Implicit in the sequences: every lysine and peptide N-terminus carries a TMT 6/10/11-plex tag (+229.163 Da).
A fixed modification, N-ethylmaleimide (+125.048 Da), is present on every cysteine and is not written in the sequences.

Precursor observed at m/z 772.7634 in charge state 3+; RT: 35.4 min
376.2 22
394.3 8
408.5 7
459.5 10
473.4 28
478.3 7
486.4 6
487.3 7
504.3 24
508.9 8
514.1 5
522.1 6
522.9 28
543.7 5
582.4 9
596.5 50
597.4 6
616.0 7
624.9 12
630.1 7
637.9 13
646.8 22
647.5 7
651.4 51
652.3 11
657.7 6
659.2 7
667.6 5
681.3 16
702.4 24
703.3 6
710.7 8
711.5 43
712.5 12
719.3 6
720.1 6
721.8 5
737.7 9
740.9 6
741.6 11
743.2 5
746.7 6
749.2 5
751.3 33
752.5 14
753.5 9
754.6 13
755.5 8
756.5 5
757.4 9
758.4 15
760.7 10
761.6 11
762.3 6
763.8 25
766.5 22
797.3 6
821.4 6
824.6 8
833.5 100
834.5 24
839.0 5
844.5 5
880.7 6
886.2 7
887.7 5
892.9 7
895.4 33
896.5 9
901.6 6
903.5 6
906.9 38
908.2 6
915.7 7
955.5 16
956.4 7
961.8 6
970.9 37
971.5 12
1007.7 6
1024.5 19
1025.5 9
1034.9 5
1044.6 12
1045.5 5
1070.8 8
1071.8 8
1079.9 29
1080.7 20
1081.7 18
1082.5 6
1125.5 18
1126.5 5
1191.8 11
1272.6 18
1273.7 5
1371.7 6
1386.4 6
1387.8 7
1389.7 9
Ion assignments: y1 = 376.2, b5²⁺ = 473.4, y2-NH3 = 487.3, y2 = 504.3, b6²⁺ = 522.9, b7²⁺ = 596.5, b8-H2O²⁺ = 637.9, b8²⁺ = 646.8, y3 = 651.4, y3+i = 652.3, b9-H2O²⁺ = 702.4, b9²⁺ = 711.5, y4 = 766.5, b11-H2O²⁺ = 824.6, b11²⁺ = 833.5, b4 = 844.5, y5 = 895.4, y5+i = 896.5, b12²⁺ = 906.9, b13²⁺ = 970.9, y6 = 1024.5, y6+i = 1025.5, b6 = 1044.6, b6+i = 1045.5, y7 = 1125.5, y7+i = 1126.5, y8 = 1272.6, y8+i = 1273.7, y9 = 1371.7
Candidate: KAEGTVFTEEDFQK - 99%
PTMs: only the fixed ones
Backbone bonds with an ion: 10 of 13
Measured neutral mass: 2315.268 Da

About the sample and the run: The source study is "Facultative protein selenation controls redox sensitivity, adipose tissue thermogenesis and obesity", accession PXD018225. Source species: Mus musculus. enzyme=trypsin. Instrument and fragmentation method: LTQ Orbitrap Velos, CID. Expect fragment mass errors of up to 0.5 m/z.